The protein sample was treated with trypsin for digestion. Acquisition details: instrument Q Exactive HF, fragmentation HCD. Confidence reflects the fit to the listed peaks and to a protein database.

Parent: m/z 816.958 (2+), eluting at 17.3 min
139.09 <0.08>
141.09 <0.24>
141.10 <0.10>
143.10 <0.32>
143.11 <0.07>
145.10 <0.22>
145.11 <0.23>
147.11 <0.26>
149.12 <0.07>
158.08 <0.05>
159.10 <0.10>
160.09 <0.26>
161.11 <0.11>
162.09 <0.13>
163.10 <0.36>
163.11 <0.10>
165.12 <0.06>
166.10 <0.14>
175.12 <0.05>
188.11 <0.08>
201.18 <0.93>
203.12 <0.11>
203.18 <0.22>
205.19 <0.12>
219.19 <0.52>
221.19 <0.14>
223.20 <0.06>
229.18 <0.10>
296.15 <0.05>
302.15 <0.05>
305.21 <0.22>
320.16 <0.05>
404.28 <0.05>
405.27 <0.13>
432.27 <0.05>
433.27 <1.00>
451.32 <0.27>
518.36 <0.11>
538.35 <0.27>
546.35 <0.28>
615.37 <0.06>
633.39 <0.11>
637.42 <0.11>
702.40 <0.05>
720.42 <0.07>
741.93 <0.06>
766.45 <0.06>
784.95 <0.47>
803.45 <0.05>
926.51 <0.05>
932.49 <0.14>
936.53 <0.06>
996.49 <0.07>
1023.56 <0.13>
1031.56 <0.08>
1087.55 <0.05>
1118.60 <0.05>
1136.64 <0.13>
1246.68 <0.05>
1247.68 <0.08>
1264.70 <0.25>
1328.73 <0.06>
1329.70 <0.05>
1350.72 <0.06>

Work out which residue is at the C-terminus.
K (lysine).

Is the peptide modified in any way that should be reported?
Yes, as follows: an iTRAQ 8-plex tag on the N-terminus, oxidation on M5 and an iTRAQ 8-plex tag on K9.

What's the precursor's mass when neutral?
1631.901 Da, calculated as (m/z − 1.00728) × 2.

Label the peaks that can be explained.
  451.32 y1
  538.35 y2
  637.42 y3
  766.45 y4
  1087.55 y7
  433.27 b1
  546.35 b2
  633.39 b3
  720.42 b4
  996.49 b6
  936.53 y6-CH4SO
  1023.56 y7-CH4SO
  1136.64 y8-CH4SO
  615.37 b3-H2O
  702.40 b4-H2O
  803.45 b5-CH4SO
  932.49 b6-CH4SO
  1031.56 b7-CH4SO
  1118.60 b8-CH4SO
  405.27 a1
  518.36 a2
  784.95 p-CH4SO++
  305.21 cleaved tag

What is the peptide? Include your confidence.
[iTRAQ8plex]-QISSM[Oxidation]EVSK[iTRAQ8plex] (secure)